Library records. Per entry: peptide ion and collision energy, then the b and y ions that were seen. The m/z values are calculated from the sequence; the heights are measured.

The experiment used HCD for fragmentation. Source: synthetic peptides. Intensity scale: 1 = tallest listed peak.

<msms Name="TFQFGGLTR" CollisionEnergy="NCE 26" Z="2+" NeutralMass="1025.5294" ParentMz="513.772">
<masses>175.119 249.123 252.150 276.167 377.182 389.251 389.714 446.272 463.248 503.294 524.250 650.362 778.421 925.489</masses>
<heights>0.05 0.59 0.03 0.11 0.35 0.05 0.34 0.12 0.12 0.68 0.06 0.98 1.00 0.02</heights>
<assignment>"y1" "b2" "y5²⁺" "y2" "b3" "y3" "y7²⁺" "y4" "y8²⁺" "y5" "b4" "y6" "y7" "y8"</assignment>
</msms>

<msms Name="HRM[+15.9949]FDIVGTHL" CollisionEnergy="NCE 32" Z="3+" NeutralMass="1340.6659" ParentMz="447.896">
<masses>132.102 147.587 221.105 263.653 269.161 294.167 294.639 352.153 408.695 427.230 458.229 486.740 526.298 537.263 602.811 639.382 703.298 754.409 816.382 915.451 972.472</masses>
<heights>0.18 0.04 0.04 0.02 0.33 0.02 0.03 1.00 0.22 0.38 0.08 0.12 0.27 0.08 0.03 0.05 0.20 0.04 0.12 0.02 0.05</heights>
<assignment>"y1" "b2²⁺" "b3²⁺" "y5²⁺" "y2" "b2" "b4²⁺" "b5²⁺" "b6²⁺" "y4" "b7²⁺" "b8²⁺" "y5" "b9²⁺" "y10²⁺" "y6" "b5" "y7" "b6" "b7" "b8"</assignment>
</msms>

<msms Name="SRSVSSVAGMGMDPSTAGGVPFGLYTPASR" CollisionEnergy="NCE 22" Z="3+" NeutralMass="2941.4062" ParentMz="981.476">
<masses>175.119 430.241 531.289 554.793 604.327 661.349 694.352 703.373 774.410 775.851 811.369 839.433 864.457 868.391 917.925 962.472 990.978 1011.526 1019.494 1039.985 1085.009 1108.579 1120.527 1125.038 1150.534 1206.570 1257.094 1264.668 1265.561 1321.690 1392.727 1834.842</masses>
<heights>0.04 0.12 0.07 0.62 0.04 0.04 0.09 0.05 0.05 0.02 0.07 0.14 0.09 0.25 0.48 0.11 0.04 0.04 0.02 0.04 0.04 1.00 0.05 0.04 0.05 0.04 0.05 0.04 0.14 0.11 0.05 0.12</heights>
<assignment>"y1" "y4" "y5" "y10²⁺" "y11²⁺" "y13²⁺" "y6" "b7" "b8" "b16²⁺" "b17²⁺" "y17²⁺" "y8" "b19²⁺" "b20²⁺" "b10" "y20²⁺" "y9" "b11" "b22²⁺" "y22²⁺" "y10" "y23²⁺" "b24²⁺" "b12" "b25²⁺" "y26²⁺" "y12" "b13" "y13" "y14" "b20"</assignment>
</msms>

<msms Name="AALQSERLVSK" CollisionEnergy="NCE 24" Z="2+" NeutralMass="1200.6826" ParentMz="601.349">
<masses>143.081 147.113 234.145 256.166 333.213 378.704 384.224 435.246 473.769 484.780 528.296 530.311 565.830 602.398 731.441 756.400 818.473 869.484 946.532 968.552 1055.584 1059.616</masses>
<heights>0.10 0.21 0.75 0.15 0.09 0.07 0.09 0.09 0.22 0.06 0.07 0.85 0.29 0.12 0.09 0.10 0.54 0.27 0.37 1.00 0.35 0.13</heights>
<assignment>"b2" "y1" "y2" "b3" "y3" "b7²⁺" "b4" "b8²⁺" "y8²⁺" "b9²⁺" "b10²⁺" "y9²⁺" "y10²⁺" "y5" "y6" "b7" "y7" "b8" "y8" "b9" "b10" "y9"</assignment>
</msms>

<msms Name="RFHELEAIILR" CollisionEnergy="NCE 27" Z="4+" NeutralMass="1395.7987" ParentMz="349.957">
<masses>175.119 201.147 221.121 285.643 288.203 304.177 342.185 401.287 406.706 441.236 442.225 514.371 570.278 683.362 812.405 883.442</masses>
<heights>0.34 0.07 0.04 0.34 0.89 0.02 0.38 1.00 0.90 0.16 0.77 0.05 0.34 0.09 0.19 0.26</heights>
<assignment>"y1" "y3²⁺" "b3²⁺" "b4²⁺" "y2" "b2" "b5²⁺" "y3" "b6²⁺" "b3" "b7²⁺" "y4" "b4" "b5" "b6" "b7"</assignment>
</msms>

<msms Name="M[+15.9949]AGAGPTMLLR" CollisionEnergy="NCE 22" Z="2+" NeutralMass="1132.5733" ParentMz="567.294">
<masses>175.119 219.080 276.101 288.203 347.138 365.718 394.228 401.287 404.160 532.328 730.428 733.301 787.449 846.385 858.487 915.508 959.469 986.545</masses>
<heights>0.11 0.76 0.26 0.14 0.48 0.06 0.04 0.09 0.18 0.05 0.45 0.03 1.00 0.04 0.30 0.88 0.04 0.17</heights>
<assignment>"y1" "b2" "b3" "y2" "b4" "y6²⁺" "y7²⁺" "y3" "b5" "y4" "y6" "b8" "y7" "b9" "y8" "y9" "b10" "y10"</assignment>
</msms>

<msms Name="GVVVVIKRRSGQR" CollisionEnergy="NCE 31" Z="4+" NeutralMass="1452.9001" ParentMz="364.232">
<masses>157.097 175.119 367.232 400.255 427.270 433.277 447.231 500.810 550.344 599.878</masses>
<heights>0.04 0.04 0.09 0.37 0.01 1.00 0.02 0.03 0.09 0.03</heights>
<assignment>"b2" "y1" "y9³⁺" "y10³⁺" "b12³⁺" "y11³⁺" "y4" "y8²⁺" "y9²⁺" "y10²⁺"</assignment>
</msms>